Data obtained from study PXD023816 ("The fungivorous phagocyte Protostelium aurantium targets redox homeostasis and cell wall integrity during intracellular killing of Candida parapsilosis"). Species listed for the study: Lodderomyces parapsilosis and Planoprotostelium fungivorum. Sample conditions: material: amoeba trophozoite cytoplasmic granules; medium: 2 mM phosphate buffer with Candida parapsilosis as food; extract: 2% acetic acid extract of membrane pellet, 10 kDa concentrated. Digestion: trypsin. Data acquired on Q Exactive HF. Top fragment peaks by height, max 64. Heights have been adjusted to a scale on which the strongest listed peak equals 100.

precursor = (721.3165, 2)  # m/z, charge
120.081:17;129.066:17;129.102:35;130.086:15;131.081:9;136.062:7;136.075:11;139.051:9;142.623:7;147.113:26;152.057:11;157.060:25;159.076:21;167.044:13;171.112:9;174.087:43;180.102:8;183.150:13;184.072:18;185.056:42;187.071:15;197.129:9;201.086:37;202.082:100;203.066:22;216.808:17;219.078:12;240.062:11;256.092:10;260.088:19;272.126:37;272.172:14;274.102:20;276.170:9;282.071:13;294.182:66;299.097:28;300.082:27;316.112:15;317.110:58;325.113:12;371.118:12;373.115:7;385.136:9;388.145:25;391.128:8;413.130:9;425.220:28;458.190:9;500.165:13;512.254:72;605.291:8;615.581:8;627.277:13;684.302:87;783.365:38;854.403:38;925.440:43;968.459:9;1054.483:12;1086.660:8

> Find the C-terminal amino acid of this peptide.
K, that is, lysine.

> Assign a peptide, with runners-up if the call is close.
1. NSDAEAAVGDSMFK - confident, 99%

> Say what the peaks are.
147.113 (y1), 294.182 (y2), 425.220 (y3), 512.254 (y4), 627.277 (y5), 684.302 (y6), 783.365 (y7), 854.403 (y8), 925.440 (y9), 1054.483 (y10), 202.082 (b2), 317.110 (b3), 388.145 (b4), 129.102 (y1-H2O), 130.086 (y1-NH3), 276.170 (y2-H2O), 184.072 (b2-H2O), 185.056 (b2-NH3), 299.097 (b3-H2O), 300.082 (b3-NH3), 371.118 (b4-NH3), 500.165 (b5-NH3), 174.087 (a2), 159.076 (internal DA-CO), 171.112 (internal AV), 187.071 (internal DA), 201.086 (internal AE), 203.066 (internal SD), 219.078 (internal SM), 256.092 (internal SDA-H2O), 260.088 (internal GDS), 272.126 (internal AEA), 274.102 (internal SDA), 316.112 (internal DAE), 391.128 (internal GDSM), 120.081 (imm(F))

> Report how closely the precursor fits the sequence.
Against the calculated m/z of 721.3168, the error is -0.5 ppm.